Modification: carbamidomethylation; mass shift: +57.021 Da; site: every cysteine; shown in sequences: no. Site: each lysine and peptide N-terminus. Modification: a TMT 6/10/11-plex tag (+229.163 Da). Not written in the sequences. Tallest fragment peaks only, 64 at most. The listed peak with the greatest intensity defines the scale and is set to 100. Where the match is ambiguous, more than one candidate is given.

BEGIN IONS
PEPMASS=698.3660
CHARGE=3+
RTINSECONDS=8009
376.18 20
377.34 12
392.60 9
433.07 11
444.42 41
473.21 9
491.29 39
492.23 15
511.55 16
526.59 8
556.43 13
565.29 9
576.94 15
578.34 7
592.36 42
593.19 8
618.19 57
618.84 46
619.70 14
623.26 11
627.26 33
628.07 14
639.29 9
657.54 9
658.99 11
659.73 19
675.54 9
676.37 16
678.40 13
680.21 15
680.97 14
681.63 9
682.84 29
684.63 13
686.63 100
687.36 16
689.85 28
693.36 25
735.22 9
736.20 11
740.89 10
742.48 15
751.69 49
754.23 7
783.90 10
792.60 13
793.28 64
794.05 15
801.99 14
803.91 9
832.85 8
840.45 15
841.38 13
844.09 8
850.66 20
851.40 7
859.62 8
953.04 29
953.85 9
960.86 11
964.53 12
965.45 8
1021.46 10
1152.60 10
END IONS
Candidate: CLTNFVGMTFTTDK
Reliability: 99%
Mods: only the fixed ones
Chemical formula: C87[13C]8H151N19[15N]2O27S2
Matched intensity: 37%
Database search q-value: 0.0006
Protein's organism: Paratrimastix pyriformis
Termini: one end was not made by the enzyme
Identified fragments:
- y1, 376.18
- y2, 491.29
- y3, 592.36
- y4, 693.36
- y5, 840.45
- y8++, 565.29
- b6, 964.53
- b7, 1021.46
- b7++, 511.55
- b8, 1152.60
- b8++, 576.94
- b9++, 627.26
- b11++, 751.69
- b12++, 801.99
- b13++, 859.62
- y4-NH3, 676.37
- b9-H2O++, 618.19
- b11-H2O++, 742.48
- y2 13C, 492.23
- y3 13C, 593.19
- b6 13C, 965.45

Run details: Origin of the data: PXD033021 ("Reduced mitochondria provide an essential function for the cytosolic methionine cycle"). Source species: Paratrimastix pyriformis. The sample: material: cells; tmt channels: differential centrifugation subcellular fractions (LOPIT). Digested with trypsin. Instrument: Orbitrap Fusion; fragmentation: CID. Expect fragment mass errors of up to 0.5 m/z.